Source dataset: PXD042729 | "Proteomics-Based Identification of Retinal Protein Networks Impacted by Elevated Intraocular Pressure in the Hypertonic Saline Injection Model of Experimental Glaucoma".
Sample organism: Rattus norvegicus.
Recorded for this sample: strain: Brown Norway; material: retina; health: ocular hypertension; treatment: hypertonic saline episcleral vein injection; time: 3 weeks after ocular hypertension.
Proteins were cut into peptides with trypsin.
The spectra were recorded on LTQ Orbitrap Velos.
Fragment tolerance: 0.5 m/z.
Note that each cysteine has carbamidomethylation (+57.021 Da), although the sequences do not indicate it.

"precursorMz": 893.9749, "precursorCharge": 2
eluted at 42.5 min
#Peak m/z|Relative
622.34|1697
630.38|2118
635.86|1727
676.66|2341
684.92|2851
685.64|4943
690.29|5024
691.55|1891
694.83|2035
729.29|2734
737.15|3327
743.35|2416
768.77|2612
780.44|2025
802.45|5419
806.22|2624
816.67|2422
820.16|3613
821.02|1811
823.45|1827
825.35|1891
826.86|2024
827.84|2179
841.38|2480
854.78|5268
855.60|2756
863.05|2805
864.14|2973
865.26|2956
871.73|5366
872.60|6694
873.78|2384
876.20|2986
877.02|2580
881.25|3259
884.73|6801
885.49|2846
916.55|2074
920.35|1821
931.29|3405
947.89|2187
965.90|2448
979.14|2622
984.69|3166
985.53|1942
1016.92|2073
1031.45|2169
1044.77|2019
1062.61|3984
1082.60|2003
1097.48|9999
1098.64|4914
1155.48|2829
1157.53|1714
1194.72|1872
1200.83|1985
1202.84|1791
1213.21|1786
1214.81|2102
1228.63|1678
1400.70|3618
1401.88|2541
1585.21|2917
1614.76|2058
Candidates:
* MGTERDLLQLGGELVR - very strong
Mods: none; Formula: C75H131N23O25S; Precursor error: -3.1 ppm; Explained intensity: 31%; Bond coverage: 8 of 15; Source protein: Ciliary rootlet coiled-coil, rootletin (Crocc, A0A8I5ZN13); Residues: 317-332; Species: Rattus norvegicus; Order not shown by the fragments: M1-E4, R5-D6, G12-E13, L14-R16
Annotation:
y10	1097.48
parent-H2O 2+	884.73
y8	871.73
b6	690.29
y10 isotope	1098.64
b13	1400.70
y9	984.69
y12 2+	684.92
b13 isotope	1401.88
y7	743.35
y6	630.38
b11	1214.81
b8	916.55
y9 isotope	985.53
y11-H2O	1194.72
b10	1157.53